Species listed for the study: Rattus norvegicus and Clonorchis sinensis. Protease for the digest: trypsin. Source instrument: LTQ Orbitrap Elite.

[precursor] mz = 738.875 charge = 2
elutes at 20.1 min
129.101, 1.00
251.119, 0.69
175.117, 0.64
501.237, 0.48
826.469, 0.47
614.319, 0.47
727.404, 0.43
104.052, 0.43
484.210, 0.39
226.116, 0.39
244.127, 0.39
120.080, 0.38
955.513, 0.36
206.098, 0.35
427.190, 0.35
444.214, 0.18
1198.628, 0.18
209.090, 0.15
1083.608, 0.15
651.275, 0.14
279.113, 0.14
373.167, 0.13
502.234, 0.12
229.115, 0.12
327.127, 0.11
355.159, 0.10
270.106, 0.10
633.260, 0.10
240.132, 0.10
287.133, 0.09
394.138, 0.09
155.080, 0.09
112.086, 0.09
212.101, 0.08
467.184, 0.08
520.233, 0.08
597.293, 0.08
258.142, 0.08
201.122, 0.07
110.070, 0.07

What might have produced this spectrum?
MFDKEVILGPGDR [almost certain]

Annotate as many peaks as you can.
104.052 (M immonium), 112.086 (R-NH3 immonium), 120.080 (F immonium), 155.080 (internal GP), 175.117 (y1), 201.122 (internal EV-CO), 212.101 (internal GPG), 229.115 (internal EV), 240.132 (internal KE-H2O), 244.127 (internal DK), 251.119 (a2), 258.142 (internal KE), 270.106 (internal PGD), 279.113 (b2), 327.127 (internal GPGD), 355.159 (internal DKE-H2O), 373.167 (internal DKE), 394.138 (b3), 427.190 (y4-NH3), 444.214 (y4), 484.210 (y5-NH3), 501.237 (y5), 520.233 (internal FDKE), 597.293 (y6-NH3), 614.319 (y6), 633.260 (b5-H2O), 651.275 (b5), 727.404 (y7), 826.469 (y8), 955.513 (y9), 1083.608 (y10), 1198.628 (y11)

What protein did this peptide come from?
Uncharacterized protein (CLF_109936, G7YK00, Clonorchis sinensis), residues 66 to 78.

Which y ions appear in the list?
y1, y4, y5, y6, y7, y8, y9, y10 and y11.

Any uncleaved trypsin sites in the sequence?
1 missed: after K4.